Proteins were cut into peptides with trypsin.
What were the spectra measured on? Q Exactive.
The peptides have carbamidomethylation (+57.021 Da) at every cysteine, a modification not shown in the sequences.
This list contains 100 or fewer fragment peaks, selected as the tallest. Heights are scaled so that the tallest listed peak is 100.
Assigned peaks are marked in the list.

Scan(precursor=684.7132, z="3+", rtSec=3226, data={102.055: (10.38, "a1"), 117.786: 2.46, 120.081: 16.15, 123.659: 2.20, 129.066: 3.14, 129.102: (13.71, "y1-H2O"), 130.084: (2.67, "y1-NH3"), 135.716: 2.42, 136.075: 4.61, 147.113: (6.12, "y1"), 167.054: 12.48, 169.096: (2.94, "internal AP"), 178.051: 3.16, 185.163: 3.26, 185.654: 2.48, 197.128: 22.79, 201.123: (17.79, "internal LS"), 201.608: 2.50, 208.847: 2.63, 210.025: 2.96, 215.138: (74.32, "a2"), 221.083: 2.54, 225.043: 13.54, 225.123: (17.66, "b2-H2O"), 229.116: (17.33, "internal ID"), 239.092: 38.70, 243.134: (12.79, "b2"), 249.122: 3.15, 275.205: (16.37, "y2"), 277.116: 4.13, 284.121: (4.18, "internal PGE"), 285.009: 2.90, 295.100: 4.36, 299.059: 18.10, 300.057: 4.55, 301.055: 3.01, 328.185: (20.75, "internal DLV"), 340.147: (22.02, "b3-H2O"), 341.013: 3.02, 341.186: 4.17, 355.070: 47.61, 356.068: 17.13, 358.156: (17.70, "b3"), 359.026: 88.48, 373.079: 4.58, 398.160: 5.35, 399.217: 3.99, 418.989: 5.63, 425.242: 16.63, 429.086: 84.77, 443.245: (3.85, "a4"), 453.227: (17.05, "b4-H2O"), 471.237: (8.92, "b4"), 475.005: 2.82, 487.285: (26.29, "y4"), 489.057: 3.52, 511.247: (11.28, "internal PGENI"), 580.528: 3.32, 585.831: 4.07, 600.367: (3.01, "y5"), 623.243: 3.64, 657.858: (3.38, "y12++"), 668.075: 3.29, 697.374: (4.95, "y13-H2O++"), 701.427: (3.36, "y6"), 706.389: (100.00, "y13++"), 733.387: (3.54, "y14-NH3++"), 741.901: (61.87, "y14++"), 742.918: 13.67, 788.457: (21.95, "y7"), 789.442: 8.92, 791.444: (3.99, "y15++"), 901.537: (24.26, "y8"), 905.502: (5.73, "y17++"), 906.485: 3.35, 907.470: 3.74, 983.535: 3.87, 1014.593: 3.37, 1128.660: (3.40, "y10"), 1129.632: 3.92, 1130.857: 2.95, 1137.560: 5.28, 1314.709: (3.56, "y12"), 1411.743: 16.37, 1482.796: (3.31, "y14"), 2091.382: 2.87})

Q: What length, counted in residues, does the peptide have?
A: Residue count: 19.

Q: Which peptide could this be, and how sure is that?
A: EIDLVAPGENILSTLPN(deam)KK
ID confidence: 0.98
Not ruled out: nothing close

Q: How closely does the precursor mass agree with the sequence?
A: That is an error of +1.3 ppm, since the calculated m/z is 684.7123.

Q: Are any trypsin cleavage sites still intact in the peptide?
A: Yes; the enzyme missed 1, after K18.